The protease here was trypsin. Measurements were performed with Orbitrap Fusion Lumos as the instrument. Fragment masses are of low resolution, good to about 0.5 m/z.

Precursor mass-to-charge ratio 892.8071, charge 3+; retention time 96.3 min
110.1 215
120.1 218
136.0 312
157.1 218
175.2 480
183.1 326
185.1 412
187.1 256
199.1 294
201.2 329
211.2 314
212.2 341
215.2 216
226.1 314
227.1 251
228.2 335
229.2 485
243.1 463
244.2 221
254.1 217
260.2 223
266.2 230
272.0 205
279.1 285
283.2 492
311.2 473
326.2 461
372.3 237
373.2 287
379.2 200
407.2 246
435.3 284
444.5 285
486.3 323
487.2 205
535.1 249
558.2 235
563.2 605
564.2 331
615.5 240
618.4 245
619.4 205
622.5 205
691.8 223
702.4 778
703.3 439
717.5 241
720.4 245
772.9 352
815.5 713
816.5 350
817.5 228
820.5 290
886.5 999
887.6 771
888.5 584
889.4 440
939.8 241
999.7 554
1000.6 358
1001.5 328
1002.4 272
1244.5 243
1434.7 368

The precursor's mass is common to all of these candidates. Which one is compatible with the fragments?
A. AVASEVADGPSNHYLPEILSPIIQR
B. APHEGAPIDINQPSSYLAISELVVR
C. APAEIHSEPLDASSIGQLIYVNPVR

Candidate B. Matched ions (b and y): 4 for A, 18 for B and 6 for C.

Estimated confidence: very strong
Peak annotations: imm(H) = 110.1, imm(Y) = 136.0, y1-H2O+ = 157.1, y1+ = 175.2, y3++ = 187.1, y3+ = 373.2, a4+ = 407.2, b4+ = 435.3, y4+ = 486.3, b11++ = 558.2, b6+ = 563.2, y5+ = 615.5, b12++ = 622.5, y6+ = 702.4, y6+ M+1 = 703.3, y13++ = 717.5, y7+ = 815.5, y7+ M+1 = 816.5, y8+ = 886.5, y9+ = 999.7, y9+ M+1 = 1000.6